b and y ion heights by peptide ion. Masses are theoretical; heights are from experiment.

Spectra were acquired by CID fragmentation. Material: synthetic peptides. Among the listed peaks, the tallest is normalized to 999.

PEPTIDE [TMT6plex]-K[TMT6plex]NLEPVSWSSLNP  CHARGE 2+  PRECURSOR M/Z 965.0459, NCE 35
{907.514, 999} b12++
{943.598, 200} b4
{850.493, 150} b11++
{793.951, 120} b10++
{750.435, 90} b9++
{1139.719, 80} b6
{570.363, 40} b6++
{706.919, 40} b8++
{587.428, 30} b1
{613.879, 30} b7++
{814.555, 30} b3
{889.441, 30} y8
{1226.751, 30} b7
{701.471, 20} b2
{1412.830, 20} b8
{1699.978, 20} b11
{986.494, 10} y9
{1499.862, 10} b9

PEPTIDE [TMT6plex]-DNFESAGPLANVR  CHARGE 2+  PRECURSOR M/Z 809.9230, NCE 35
{884.495, 999} y9
{735.351, 919} b4
{1274.649, 639} y12
{950.442, 609} b7
{726.426, 539} y7
{1160.578, 519} b9
{893.420, 420} b6
{345.197, 400} b1
{1013.537, 400} y10
{459.267, 330} y4
{606.308, 320} b3
{797.463, 260} y8
{822.383, 260} b5
{669.404, 240} y6
{1444.727, 220} b12
{1231.616, 210} b10
{1345.659, 160} b11
{442.751, 70} y9++
{388.230, 60} y3
{580.807, 50} y11++
{1047.495, 40} b8
{572.352, 30} y5
{274.187, 20} y2

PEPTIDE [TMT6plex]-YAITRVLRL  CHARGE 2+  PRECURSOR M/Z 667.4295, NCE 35
{601.882, 999} b8++
{1046.656, 64} b7
{393.234, 51} b1
{577.355, 51} b3
{464.271, 38} b2
{500.355, 38} y4
{523.832, 38} b7++
{417.755, 26} b5++
{834.503, 26} b5
{941.625, 26} y8
{471.316, 13} y8++
{678.402, 13} b4
{757.504, 13} y6
{870.588, 13} y7

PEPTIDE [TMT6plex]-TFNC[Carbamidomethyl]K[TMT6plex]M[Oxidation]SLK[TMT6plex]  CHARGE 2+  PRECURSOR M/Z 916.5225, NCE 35
{376.276, 999} y1
{1456.769, 939} b8
{728.888, 729} b8++
{576.392, 609} y3
{751.417, 549} y8++
{1109.618, 509} b5
{1354.759, 420} y7
{489.360, 400} y2
{677.883, 280} y7++
{592.329, 270} b3
{628.830, 240} b6++
{1080.685, 240} y5
{1501.827, 230} y8
{478.286, 220} b2
{1256.653, 210} b6
{723.427, 190} y4
{331.218, 160} b1
{672.346, 150} b7++
{620.862, 140} y6++
{1240.716, 140} y6
{1343.685, 120} b7
{752.360, 90} b4
{555.312, 40} b5++

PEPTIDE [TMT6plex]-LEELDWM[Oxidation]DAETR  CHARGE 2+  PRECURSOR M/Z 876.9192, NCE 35
{829.450, 999} b5
{924.388, 500} y7
{476.246, 480} y4
{1277.592, 220} b8
{601.339, 180} b3
{276.167, 170} y2
{472.297, 120} b2
{714.424, 110} b4
{1477.672, 110} b10
{1015.530, 90} b6
{343.254, 80} b1
{1152.499, 60} y9
{1039.415, 40} y8
{1281.542, 40} y10
{1410.584, 40} y11
{1578.719, 40} b11
{591.273, 30} y5
{1162.565, 30} b7
{1348.629, 30} b9
{405.209, 20} y3
{738.309, 20} y6
{576.753, 10} y9++

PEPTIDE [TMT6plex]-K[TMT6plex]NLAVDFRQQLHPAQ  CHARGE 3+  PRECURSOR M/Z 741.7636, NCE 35
{955.062, 999} b12++
{693.368, 470} y6
{886.533, 240} b11++
{1099.688, 190} b6
{562.802, 160} y9++
{315.166, 110} y3
{550.347, 110} b6++
{623.882, 110} b7++
{669.849, 100} y11++
{705.368, 70} y12++
{818.931, 60} y14++
{701.471, 50} b2
{829.991, 50} b10++
{1039.107, 50} b14++
{587.428, 40} b1
{407.781, 30} b3++
{821.426, 30} y7
{443.300, 20} b4++
{492.834, 20} b5++
{565.309, 20} y5
{765.961, 20} b9++
{885.592, 20} b4
{984.661, 20} b5
{1124.596, 20} y9
{294.218, 10} b1++
{351.239, 10} b2++
{452.225, 10} y4
{814.555, 10} b3

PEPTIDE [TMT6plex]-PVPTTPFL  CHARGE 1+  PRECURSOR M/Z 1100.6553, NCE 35
{725.440, 999} b5
{426.291, 829} b2
{969.561, 539} b7
{624.392, 270} b4
{675.371, 220} y6
{376.223, 50} y3
{477.271, 30} y4
{523.344, 20} b3

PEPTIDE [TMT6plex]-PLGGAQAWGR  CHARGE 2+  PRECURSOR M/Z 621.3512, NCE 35
{824.483, 999} b7
{802.395, 969} y8
{753.446, 609} b6
{440.307, 410} b2
{915.480, 300} y9
{1067.583, 300} b9
{745.374, 290} y7
{554.350, 280} b4
{1010.562, 230} b8
{497.328, 220} b3
{401.701, 150} y8++
{625.387, 150} b5
{489.257, 110} y4
{688.353, 80} y6
{418.220, 70} y3
{232.140, 40} y2
{327.223, 20} b1
{175.119, 10} y1

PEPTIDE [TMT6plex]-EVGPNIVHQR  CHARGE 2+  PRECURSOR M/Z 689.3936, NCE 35
{920.506, 999} y8
{359.213, 859} b1
{1019.574, 849} y9
{938.551, 639} b7
{602.338, 529} b9++
{458.281, 490} b2
{863.485, 350} y7
{515.303, 340} b3
{839.482, 330} b6
{1203.668, 300} b9
{538.309, 240} b8++
{539.305, 240} y4
{1075.610, 230} b8
{440.236, 220} y3
{726.398, 150} b5
{303.178, 100} y2
{652.389, 100} y5
{460.757, 60} y8++
{510.291, 60} y9++
{612.355, 60} b4
{432.246, 20} y7++
{766.432, 10} y6

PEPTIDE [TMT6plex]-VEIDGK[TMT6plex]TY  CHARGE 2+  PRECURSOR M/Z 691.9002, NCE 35
{697.408, 999} y4
{686.392, 819} b4
{458.281, 569} b2
{1054.562, 460} y7
{925.519, 350} y6
{812.435, 290} y5
{329.239, 280} b1
{550.839, 250} b6++
{601.363, 250} b7++
{571.365, 230} b3
{640.387, 50} y3
{743.414, 40} b5
{463.263, 10} y6++
{527.785, 10} y7++

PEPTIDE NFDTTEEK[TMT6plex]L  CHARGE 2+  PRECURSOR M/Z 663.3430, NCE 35
{597.796, 999} b8++
{618.402, 220} y3
{1064.567, 190} y7
{489.360, 180} y2
{747.445, 140} y4
{848.493, 130} y5
{708.284, 100} b6
{949.540, 100} y6
{478.193, 90} b4
{262.119, 70} b2
{579.241, 70} b5
{837.326, 60} b7
{377.146, 40} b3
{532.787, 40} y7++
{475.274, 10} y6++